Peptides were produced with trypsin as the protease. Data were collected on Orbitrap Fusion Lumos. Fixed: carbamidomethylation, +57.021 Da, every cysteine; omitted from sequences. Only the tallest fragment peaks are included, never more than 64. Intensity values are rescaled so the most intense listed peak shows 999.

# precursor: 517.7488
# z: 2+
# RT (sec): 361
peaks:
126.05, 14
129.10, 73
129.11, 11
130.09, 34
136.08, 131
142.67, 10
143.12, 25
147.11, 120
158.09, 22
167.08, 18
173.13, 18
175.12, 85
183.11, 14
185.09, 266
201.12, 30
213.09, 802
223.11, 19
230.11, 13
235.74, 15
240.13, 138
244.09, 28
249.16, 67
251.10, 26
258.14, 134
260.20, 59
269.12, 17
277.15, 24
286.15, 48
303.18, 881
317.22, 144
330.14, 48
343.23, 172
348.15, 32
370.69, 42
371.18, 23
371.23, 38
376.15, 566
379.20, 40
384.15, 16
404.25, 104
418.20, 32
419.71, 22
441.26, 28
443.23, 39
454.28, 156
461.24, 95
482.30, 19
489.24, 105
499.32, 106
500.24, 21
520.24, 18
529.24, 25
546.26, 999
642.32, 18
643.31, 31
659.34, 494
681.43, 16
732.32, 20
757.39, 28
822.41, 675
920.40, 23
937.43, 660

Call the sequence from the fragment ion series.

Since the precursor at m/z 517.7488 has charge 2+, its neutral mass is 1033.483 Da.

y ladder (C-terminus first), start = water + proton (19.018):
y1 175.12: +156.10 = R
y2 303.18: +128.06 = Q
y3 418.20: +115.02 = D
y? 659.34: +241.14 = possibly L/I + Q (order not shown)
y? 822.41: +163.07 = Y
y? 937.43: +115.02 = D
How far from the last y ion to MH+? 97.06 = P

b-ion series, N-terminus onward, starting at 1.007 (a proton):
b2 213.09: +212.08 = possibly D + P (order not shown)
b3 376.15: +163.06 = Y
b4 489.24: +113.09 = L/I
b? 732.32: +243.08 = possibly D + Q, or E + N (order not shown)
How far from the last b ion to MH+ minus water? 284.16 = possibly Q + R (order not shown)

Between the cleavages of b 489.24 and y 418.20, by the precursor mass: 128.06 = possibly Q, or A + G (order not shown)

So far the sequence reads PDYL<128.06>DQR, with masses in place of the unread parts. L = Leu or Ile.

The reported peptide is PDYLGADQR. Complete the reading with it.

128.06: GA, 128.059 by calculation
The whole peptide comes to 1033.483 Da, against 1033.483 measured.

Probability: 99%
Labelled peaks: 175.12 -> y1; 303.18 -> y2; 418.20 -> y3; 659.34 -> y6; 822.41 -> y7; 937.43 -> y8; 213.09 -> b2; 376.15 -> b3; 489.24 -> b4; 732.32 -> b7; 158.09 -> y1-NH3; 286.15 -> y2-NH3; 529.24 -> y5-NH3; 642.32 -> y6-NH3; 920.40 -> y8-NH3; 185.09 -> a2; 348.15 -> a3; 461.24 -> a4; 244.09 -> int(DQ); 249.16 -> int(YL-CO); 277.15 -> int(YL); 136.08 -> immonium Y